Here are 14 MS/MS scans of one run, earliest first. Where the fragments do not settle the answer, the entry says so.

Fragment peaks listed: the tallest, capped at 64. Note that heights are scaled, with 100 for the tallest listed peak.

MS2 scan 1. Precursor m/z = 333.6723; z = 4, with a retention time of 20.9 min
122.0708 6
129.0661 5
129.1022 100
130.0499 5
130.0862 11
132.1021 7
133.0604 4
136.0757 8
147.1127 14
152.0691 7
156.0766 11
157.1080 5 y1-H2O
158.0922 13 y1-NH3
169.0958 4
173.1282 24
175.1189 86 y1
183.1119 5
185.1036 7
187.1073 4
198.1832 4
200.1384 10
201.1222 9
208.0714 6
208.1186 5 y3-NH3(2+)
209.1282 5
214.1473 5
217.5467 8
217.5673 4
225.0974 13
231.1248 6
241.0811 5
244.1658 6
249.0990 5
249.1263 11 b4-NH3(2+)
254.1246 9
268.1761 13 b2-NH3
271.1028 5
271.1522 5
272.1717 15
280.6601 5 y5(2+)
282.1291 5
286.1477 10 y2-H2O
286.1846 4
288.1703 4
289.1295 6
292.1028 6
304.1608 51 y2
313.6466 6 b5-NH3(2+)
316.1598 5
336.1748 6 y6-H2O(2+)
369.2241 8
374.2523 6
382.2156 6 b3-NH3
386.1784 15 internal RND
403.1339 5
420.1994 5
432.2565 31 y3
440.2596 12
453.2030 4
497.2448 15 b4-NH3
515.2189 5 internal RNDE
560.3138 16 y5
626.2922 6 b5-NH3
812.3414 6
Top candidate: KRNDEEGAKER (90%)

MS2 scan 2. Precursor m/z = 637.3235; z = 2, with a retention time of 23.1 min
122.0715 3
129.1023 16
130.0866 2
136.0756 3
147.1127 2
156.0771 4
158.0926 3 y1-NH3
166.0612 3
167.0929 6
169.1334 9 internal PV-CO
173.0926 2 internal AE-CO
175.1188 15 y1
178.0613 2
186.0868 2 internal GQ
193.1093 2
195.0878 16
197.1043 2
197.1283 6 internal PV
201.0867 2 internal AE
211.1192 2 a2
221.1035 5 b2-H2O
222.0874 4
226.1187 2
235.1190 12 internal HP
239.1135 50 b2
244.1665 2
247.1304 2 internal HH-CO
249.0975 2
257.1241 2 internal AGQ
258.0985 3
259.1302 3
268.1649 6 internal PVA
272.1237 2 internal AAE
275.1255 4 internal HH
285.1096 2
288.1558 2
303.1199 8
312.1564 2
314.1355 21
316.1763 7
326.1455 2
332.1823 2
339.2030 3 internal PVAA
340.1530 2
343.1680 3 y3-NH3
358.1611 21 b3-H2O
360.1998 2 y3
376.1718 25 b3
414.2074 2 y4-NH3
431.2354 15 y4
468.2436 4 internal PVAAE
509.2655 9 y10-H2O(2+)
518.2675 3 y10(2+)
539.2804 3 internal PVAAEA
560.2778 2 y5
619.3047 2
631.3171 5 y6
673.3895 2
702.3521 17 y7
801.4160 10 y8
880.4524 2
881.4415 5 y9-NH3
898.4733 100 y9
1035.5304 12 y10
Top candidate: THHPVAAEAGQR (99%)

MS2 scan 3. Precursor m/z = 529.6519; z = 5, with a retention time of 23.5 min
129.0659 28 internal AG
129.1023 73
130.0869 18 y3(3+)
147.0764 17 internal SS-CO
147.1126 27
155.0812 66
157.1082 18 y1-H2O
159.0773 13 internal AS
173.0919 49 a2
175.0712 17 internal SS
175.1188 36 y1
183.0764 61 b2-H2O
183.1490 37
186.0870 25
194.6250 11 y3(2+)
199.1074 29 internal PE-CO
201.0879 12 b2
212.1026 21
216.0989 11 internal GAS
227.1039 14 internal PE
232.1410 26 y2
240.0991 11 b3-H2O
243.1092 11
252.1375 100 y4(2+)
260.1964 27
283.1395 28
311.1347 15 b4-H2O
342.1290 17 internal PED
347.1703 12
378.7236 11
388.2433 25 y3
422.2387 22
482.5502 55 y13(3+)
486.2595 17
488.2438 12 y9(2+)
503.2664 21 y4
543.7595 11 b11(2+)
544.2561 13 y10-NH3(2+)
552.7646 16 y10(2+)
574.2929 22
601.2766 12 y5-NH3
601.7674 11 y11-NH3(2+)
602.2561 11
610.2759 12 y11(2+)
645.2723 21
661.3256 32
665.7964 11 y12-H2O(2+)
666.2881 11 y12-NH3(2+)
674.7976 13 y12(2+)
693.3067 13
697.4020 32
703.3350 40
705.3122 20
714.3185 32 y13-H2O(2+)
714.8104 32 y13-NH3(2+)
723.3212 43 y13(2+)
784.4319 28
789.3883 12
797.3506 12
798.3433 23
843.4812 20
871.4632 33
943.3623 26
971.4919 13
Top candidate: EAGASSSDRKPIPEDEGGSRDDRGR (90%)

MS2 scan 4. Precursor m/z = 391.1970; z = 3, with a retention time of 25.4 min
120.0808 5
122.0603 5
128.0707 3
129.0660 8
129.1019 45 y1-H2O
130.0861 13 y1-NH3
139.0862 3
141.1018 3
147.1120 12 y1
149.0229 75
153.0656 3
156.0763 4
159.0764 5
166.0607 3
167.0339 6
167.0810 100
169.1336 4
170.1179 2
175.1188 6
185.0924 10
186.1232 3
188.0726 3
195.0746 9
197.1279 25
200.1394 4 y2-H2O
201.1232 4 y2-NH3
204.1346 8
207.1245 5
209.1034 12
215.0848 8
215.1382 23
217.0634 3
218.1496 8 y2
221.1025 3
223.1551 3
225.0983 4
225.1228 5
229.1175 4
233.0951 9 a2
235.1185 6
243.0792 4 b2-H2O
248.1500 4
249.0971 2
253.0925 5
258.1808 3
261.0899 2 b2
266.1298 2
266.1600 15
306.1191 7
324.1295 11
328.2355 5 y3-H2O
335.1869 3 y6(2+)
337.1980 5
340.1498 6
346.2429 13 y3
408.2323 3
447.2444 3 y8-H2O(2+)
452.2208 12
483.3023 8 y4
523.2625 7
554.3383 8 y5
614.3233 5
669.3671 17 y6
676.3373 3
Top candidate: EMEIDAHKAK (99%)

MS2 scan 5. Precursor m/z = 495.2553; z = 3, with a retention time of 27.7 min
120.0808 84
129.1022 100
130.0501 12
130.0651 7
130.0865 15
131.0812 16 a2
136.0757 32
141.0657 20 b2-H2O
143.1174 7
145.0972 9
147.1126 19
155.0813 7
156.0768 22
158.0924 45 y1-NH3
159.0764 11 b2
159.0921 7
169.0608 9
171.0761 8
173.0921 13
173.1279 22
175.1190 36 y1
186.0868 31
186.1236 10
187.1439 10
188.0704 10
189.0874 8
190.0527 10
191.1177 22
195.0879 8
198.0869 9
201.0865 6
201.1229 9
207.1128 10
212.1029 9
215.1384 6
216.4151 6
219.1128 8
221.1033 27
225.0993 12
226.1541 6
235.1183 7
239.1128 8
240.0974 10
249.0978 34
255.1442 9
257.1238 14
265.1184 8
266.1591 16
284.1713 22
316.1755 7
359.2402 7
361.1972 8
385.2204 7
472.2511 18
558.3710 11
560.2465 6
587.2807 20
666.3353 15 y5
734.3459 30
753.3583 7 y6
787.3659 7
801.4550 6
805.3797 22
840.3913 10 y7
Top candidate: SAIITSASSPEHQR (80%); alternatively HSISSSIGKESSHK (5%)

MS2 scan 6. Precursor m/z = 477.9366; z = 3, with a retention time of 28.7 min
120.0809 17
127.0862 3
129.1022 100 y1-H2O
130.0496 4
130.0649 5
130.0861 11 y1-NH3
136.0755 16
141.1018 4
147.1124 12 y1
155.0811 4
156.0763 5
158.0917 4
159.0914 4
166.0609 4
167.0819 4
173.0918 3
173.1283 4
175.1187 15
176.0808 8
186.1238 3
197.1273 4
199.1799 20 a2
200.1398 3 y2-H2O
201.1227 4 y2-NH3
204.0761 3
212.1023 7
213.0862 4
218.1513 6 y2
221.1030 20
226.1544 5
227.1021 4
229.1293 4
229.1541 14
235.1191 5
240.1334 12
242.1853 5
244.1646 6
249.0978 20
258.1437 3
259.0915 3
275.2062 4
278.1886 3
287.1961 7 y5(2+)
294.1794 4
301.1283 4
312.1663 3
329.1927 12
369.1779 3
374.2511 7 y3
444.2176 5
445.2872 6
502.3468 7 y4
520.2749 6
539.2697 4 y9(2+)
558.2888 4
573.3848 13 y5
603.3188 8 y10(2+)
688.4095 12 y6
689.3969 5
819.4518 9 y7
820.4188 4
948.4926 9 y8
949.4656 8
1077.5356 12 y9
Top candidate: LLKEEMDAKRAK (99%)

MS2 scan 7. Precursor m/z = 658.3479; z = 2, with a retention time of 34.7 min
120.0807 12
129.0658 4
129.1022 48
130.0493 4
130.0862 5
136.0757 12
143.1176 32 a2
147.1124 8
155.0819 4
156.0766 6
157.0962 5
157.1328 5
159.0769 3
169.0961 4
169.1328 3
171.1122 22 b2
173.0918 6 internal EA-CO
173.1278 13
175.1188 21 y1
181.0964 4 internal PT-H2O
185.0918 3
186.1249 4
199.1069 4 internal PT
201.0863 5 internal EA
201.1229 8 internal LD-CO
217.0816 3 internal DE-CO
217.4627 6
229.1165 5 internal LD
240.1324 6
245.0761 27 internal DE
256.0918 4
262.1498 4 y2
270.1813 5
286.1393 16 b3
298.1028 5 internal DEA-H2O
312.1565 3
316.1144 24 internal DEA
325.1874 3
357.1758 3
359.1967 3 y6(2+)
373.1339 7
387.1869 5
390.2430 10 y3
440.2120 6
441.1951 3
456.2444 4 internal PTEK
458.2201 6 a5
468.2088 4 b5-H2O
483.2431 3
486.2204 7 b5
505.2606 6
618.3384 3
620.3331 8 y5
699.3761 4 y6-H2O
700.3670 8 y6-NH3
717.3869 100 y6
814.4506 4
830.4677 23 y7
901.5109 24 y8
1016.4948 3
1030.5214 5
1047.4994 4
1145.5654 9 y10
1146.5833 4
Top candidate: GLDEALPTEKSR (99%)

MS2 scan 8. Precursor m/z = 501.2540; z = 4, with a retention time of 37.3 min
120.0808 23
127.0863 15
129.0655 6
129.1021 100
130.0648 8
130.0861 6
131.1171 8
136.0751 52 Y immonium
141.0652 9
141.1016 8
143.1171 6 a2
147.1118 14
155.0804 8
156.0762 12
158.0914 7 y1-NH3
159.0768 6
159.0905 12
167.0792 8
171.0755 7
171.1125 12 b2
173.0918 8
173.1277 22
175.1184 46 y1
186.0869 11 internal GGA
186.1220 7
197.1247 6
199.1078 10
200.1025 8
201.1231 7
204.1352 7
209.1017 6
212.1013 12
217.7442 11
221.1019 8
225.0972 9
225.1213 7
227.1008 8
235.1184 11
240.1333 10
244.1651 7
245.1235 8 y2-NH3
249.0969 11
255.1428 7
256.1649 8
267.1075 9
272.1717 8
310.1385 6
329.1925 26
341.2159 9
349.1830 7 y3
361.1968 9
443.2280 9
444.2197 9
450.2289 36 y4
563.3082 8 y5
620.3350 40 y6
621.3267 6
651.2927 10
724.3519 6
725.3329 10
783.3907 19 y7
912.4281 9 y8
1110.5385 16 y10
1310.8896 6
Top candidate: IGGAQEHAKPTEYGLTSSR (99%)

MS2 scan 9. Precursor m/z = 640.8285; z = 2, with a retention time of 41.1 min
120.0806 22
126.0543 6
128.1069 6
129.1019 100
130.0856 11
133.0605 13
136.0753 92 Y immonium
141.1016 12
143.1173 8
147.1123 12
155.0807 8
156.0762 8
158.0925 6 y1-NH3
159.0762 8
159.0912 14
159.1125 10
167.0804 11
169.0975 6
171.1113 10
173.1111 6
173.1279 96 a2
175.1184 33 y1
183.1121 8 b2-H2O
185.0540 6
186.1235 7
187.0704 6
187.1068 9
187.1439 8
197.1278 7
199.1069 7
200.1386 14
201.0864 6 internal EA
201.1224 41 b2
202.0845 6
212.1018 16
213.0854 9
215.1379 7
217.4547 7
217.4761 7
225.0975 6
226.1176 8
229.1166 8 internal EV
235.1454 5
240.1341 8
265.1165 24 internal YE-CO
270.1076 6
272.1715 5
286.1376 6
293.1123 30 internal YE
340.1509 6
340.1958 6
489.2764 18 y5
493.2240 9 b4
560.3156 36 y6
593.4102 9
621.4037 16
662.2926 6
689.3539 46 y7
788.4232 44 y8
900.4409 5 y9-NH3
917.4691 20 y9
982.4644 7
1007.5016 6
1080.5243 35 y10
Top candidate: TVYEVEAGGSIR (99%)

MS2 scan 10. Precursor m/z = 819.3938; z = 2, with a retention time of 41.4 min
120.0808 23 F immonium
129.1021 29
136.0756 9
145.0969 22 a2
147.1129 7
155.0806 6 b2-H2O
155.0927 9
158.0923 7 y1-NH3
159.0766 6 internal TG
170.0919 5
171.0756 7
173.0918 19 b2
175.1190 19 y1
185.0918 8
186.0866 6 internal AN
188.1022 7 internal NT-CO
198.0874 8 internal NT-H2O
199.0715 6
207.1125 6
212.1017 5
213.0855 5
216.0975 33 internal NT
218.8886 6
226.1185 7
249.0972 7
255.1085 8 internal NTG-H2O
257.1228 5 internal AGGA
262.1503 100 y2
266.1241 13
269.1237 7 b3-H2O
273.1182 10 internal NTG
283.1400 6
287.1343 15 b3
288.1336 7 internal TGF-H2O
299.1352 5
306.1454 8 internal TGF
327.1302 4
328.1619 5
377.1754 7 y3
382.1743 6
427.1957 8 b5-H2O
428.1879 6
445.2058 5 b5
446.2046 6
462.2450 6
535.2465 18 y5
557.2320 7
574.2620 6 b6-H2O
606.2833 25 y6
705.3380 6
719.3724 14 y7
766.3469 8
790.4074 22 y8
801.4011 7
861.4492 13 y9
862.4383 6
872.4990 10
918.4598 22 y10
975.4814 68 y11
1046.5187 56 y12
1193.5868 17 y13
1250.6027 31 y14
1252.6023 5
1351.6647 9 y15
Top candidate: TANTGFAGGAALAGTDSR (99%)

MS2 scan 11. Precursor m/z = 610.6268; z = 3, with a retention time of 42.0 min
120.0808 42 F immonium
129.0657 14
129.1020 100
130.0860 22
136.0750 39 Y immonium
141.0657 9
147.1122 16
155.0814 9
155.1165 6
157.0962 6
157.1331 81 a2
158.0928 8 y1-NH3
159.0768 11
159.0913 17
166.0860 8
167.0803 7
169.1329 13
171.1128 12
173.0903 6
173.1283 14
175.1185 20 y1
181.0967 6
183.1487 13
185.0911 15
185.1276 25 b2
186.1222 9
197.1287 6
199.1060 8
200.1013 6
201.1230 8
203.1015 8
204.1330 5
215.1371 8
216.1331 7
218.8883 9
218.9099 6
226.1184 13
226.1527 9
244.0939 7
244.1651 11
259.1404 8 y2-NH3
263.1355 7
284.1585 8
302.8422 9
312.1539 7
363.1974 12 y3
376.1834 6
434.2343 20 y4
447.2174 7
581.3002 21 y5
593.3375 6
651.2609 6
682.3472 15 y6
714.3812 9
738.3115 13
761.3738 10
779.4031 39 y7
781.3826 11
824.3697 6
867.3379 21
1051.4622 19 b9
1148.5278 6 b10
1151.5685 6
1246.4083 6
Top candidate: ALESYRDTDPTFASTR (90%)

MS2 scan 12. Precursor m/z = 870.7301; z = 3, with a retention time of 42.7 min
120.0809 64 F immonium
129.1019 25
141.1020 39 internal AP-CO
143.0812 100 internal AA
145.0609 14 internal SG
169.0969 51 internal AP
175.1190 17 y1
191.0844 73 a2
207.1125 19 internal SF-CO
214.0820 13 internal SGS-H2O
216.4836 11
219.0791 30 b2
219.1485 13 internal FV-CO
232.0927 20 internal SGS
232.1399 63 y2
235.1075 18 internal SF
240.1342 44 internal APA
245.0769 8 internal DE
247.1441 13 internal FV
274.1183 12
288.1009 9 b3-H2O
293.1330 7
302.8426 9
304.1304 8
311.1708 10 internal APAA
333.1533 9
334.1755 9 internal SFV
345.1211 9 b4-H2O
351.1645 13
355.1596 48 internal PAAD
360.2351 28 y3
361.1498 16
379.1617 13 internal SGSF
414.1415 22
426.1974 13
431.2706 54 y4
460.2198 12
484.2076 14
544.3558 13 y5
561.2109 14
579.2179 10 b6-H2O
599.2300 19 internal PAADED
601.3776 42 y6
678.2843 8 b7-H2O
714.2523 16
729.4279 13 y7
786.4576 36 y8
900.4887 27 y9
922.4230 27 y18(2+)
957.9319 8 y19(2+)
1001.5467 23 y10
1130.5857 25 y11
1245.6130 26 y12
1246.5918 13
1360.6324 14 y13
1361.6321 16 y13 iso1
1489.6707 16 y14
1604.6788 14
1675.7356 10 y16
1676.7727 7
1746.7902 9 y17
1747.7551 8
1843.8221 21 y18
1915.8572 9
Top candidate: SMSGSFVAPAADEDDETNGQGIAKGR (99%)

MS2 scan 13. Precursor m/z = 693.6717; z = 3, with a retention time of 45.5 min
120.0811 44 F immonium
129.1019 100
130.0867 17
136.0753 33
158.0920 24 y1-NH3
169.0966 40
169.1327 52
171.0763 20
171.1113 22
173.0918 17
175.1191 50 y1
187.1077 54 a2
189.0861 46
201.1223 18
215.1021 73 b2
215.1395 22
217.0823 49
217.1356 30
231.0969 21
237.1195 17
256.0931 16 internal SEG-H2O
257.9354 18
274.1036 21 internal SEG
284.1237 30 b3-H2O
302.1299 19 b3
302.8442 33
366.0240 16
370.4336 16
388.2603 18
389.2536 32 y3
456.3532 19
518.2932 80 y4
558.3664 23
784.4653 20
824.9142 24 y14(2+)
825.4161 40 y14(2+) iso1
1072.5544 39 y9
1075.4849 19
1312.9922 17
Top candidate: VDSEGFSERPQTIDEITR (90%)

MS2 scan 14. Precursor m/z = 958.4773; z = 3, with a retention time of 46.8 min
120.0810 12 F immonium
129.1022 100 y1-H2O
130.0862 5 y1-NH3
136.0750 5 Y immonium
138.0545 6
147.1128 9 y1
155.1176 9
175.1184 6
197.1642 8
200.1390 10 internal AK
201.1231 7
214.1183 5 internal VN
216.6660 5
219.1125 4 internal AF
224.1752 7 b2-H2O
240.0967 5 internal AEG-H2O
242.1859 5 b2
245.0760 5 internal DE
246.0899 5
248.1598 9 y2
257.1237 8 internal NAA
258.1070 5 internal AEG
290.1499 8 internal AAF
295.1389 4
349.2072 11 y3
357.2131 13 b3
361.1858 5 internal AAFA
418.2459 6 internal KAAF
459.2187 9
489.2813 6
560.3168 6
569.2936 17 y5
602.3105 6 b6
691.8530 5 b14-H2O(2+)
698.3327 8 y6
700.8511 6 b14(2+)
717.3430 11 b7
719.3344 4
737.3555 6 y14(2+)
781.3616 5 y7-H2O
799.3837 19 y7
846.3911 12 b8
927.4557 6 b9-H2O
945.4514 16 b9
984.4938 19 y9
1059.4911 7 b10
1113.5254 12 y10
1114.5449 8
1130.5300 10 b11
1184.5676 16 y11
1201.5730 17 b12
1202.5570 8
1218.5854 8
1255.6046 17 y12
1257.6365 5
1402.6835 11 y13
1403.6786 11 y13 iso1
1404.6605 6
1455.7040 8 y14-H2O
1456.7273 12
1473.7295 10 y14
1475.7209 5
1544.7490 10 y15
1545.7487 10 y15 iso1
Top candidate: KLDSSADEVNAAKAAFAAEGKTEGYTTK (99%)

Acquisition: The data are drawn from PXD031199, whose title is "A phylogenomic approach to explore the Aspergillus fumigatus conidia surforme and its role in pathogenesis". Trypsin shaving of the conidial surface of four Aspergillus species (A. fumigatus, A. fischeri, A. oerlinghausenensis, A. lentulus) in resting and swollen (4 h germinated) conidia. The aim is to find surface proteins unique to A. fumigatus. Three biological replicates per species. Experimental condition: material: conidial surface peptides (trypsin shaving); medium: potato dextrose agar. Proteolysis: trypsin. The mass spectrometer used for acquisition was Q Exactive HF.